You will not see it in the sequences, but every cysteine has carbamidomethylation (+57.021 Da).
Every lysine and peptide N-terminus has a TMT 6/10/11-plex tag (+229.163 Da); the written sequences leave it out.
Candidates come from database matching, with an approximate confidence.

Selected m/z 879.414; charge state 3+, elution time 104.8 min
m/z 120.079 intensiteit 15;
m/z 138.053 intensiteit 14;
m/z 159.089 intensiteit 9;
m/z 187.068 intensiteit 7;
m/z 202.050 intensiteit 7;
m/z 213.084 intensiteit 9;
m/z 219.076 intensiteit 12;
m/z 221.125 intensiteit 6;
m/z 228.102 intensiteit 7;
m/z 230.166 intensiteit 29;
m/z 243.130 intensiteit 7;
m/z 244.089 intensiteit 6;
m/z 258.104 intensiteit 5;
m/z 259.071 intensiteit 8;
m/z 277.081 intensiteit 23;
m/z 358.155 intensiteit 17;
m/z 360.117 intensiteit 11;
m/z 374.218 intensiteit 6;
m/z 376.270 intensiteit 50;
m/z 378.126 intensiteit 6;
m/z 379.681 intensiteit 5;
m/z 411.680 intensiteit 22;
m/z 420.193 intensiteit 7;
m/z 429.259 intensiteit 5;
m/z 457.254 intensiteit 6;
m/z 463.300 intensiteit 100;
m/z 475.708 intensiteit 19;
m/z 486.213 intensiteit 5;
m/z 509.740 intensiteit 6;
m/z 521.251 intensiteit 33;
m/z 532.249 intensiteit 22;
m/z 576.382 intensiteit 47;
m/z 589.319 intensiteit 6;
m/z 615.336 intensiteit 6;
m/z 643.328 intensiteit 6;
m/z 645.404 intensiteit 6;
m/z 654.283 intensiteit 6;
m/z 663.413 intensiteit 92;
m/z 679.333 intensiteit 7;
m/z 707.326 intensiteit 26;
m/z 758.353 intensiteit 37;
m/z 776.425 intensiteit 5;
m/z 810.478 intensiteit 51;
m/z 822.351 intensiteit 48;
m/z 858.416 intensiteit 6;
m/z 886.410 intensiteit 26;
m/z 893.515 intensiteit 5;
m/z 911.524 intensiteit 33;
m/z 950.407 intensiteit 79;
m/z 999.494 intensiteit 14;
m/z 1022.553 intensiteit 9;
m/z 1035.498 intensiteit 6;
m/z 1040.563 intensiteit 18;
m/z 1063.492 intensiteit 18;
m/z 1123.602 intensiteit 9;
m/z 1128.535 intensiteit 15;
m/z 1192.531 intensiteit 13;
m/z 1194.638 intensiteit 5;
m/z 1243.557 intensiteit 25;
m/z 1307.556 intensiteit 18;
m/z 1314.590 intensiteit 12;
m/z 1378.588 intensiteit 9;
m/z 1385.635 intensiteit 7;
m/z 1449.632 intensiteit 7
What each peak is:
120.079 immonium F
159.089 immonium W
187.068 DA internal
219.076 AM[Oxidation] internal
230.166 whole tag
243.130 LE internal
244.089 DQ internal
258.104 DAA internal
259.071 M[Oxidation]E-18 internal
277.081 M[Oxidation]E internal
358.155 LED internal
360.117 M[Oxidation]ET-18 internal
374.218 b2
376.270 y1
378.126 M[Oxidation]ET internal
457.254 b3-64
463.300 y2
486.213 DQLE internal
521.251 b3
576.382 y3
643.328 b4-64
645.404 y4-18
663.413 y4
679.333 a4
707.326 b4
758.353 b5-64
810.478 y5
822.351 b5
886.410 b6-64
893.515 y6-18
911.524 y6
950.407 b6
999.494 b7-64
1022.553 y7-18
1035.498 a7
1040.563 y7
1063.492 b7
1123.602 y8-64
1128.535 b8-64
1192.531 b8
1194.638 y9-64
1243.557 b9-64
1307.556 b9
1314.590 b10-64
1378.588 b10
1385.635 b11-64
1449.632 b11
Possible peptides: {"GSM[Oxidation]WDQLEDAAM[Oxidation]ETFSLSK": 0.99}
Elemental formula: C108[13C]8H180N24[15N]2O39S2
Backbone bonds with an ion: 17 of 18
Measured neutral mass: 2635.220 Da
Order not fixed by the main ion series: G1-S2

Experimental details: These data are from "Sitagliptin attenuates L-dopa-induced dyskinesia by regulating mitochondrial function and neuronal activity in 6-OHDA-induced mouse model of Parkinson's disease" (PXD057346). The sample was obtained from Mus musculus. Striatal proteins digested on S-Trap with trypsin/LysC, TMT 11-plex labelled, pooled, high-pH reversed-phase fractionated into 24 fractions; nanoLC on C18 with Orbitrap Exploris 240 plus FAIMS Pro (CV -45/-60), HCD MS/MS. Experimental condition: run type: fraction series; material: striatum; mixed conditions: vehicle + L-dopa and sitagliptin + L-dopa; fraction: fraction 05. The peptides come from proteins digested with trypsin. Fragmentation by HCD; spectra measured on Orbitrap Exploris 240.